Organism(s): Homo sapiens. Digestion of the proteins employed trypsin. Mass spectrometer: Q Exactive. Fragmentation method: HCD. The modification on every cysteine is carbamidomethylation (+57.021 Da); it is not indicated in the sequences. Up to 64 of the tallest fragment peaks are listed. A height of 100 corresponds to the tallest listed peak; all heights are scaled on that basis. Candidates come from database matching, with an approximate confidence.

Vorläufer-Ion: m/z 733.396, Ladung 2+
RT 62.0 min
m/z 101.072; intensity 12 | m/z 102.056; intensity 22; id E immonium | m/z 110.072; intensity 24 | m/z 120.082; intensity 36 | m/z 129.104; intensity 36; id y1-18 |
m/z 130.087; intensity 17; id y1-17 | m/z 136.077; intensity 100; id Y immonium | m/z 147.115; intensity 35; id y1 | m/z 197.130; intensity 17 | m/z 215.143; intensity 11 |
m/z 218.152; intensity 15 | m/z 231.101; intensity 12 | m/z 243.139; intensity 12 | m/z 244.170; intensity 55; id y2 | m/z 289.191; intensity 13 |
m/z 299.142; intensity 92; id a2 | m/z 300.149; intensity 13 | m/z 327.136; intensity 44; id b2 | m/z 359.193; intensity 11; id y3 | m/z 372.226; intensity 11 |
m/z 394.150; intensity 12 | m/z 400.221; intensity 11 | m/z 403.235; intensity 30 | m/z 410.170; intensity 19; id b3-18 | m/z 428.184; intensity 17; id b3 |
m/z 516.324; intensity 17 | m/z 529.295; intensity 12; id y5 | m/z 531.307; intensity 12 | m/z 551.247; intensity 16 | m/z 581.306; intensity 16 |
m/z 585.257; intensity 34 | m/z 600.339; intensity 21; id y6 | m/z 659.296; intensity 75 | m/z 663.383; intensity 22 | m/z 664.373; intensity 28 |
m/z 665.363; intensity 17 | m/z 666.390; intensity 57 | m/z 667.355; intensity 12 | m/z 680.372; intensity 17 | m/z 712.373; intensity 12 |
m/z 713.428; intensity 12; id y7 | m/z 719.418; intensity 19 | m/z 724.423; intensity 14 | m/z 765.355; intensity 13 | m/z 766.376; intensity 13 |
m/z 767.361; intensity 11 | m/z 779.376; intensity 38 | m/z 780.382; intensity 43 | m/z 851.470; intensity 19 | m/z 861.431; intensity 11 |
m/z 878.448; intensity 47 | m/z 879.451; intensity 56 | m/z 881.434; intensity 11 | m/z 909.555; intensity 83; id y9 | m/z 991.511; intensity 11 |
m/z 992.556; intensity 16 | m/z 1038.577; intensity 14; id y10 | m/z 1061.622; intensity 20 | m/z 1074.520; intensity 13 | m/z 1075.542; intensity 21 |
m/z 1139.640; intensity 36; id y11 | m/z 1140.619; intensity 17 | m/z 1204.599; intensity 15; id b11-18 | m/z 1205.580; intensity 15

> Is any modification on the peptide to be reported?
No reportable modification.

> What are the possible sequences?
YYTEPVIAGLDPK
Certainty: very strong

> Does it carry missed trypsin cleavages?
None.

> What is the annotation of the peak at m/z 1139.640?
The ion observed at m/z 1139.640 is y11. It represents the last 11 residues (TEPVIAGLDPK), charge 1+.